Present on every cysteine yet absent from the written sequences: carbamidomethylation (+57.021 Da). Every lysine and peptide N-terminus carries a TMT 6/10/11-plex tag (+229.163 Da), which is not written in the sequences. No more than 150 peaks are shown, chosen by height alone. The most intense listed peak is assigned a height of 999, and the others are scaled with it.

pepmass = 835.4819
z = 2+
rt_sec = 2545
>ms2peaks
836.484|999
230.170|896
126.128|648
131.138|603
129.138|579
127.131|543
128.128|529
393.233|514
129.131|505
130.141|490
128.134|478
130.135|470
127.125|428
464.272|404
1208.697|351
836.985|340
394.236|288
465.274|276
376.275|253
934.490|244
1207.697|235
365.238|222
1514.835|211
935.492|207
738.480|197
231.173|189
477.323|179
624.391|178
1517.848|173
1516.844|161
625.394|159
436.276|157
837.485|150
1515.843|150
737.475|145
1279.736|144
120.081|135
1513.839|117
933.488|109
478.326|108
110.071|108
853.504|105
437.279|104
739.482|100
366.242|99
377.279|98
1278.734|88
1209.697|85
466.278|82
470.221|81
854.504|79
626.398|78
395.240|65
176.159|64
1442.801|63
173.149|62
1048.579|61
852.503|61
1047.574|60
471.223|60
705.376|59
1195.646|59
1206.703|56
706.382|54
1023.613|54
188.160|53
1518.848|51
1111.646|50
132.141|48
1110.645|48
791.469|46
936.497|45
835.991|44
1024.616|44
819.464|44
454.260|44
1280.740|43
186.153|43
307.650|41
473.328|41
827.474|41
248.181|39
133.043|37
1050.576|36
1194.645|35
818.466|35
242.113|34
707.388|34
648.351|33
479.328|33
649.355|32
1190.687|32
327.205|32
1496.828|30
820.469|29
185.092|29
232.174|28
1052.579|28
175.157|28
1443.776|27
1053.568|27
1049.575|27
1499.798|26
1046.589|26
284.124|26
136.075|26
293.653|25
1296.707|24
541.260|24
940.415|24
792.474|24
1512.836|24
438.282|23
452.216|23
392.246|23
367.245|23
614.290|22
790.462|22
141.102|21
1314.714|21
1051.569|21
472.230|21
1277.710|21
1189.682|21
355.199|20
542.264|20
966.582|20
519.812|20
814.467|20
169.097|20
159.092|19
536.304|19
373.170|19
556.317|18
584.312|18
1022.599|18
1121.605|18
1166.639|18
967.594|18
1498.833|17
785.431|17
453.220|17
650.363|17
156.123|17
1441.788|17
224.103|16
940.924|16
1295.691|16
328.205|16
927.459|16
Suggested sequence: YAPSGIDIFTK, 99%
Mods: only the fixed ones
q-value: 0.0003
Species: Homo sapiens
Precursor neutral mass: 1668.949 Da
Peptide ends: one end was not made by the enzyme
Order taken from the database: P3-S4
Labelled peaks: y1 = 376.275, y2 = 477.323, y3 = 624.391, y4 = 737.475, y5 = 852.503, y7 = 1022.599, y9 = 1206.703, b1 = 393.233, b2 = 464.272, b4 = 648.351, b5 = 705.376, b6 = 818.466, b7 = 933.488, y9-NH3 = 1189.682, a1 = 365.238, a2 = 436.276, a6 = 790.462, int(PSG-H2O) = 224.103, int(PSG) = 242.113, int(PSGI) = 355.199, int(SGID) = 373.170, int(PSGID) = 470.221, immonium F = 120.081, immonium Y = 136.075, tag ion = 230.170, reporter = 126.128, reporter = 127.125, reporter = 127.131, reporter = 128.128, reporter = 128.134, reporter = 129.131, reporter = 129.138, reporter = 130.135, reporter = 130.141, reporter = 131.138, reporter isotope = 132.141, tag ion isotope = 231.173, tag ion 2nd isotope = 232.174, a1 isotope = 366.242, a1 2nd isotope = 367.245, y1 isotope = 377.279, b1 isotope = 394.236, b1 2nd isotope = 395.240, y2 isotope = 478.326, y2 2nd isotope = 479.328, b5 isotope = 706.382, b5 2nd isotope = 707.388

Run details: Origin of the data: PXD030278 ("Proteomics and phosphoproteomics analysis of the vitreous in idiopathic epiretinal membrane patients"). The sample material stems from Homo sapiens. Protease used: trypsin. Instrument = Orbitrap Exploris 480; fragmentation = HCD.